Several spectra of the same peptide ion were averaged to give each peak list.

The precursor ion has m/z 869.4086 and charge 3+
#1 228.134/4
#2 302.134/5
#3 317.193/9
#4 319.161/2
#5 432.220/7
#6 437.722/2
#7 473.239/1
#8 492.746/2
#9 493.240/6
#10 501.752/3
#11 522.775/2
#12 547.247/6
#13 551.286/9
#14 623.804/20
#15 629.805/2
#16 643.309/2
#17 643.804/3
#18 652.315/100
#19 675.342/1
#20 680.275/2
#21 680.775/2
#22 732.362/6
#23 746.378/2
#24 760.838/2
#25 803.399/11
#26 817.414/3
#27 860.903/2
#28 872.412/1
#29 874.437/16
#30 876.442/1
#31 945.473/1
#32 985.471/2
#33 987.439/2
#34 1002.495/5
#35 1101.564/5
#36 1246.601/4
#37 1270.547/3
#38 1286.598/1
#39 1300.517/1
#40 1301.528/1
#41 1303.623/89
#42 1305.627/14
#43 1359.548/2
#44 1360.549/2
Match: VDQLSN(+0.98)DVNAM(+15.99)RSDVQAAKDDAAR (moderate); or VDQLSNDVN(+0.98)AM(+15.99)RSDVQAAKDDAAR (very weak)
Organism: Escherichia coli
Fragment assignments for the first candidate:
ion	m/z
y3	317.19
y4	432.22
y9^2	473.24
y10^2	522.78
y5	547.25
y12^2	623.80
y6	675.34
y7	746.38
y8	817.41
y9	945.47
y12	1246.60
p^2	1303.62

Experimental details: The analysed material came from Escherichia coli. The method of fragmentation was HCD.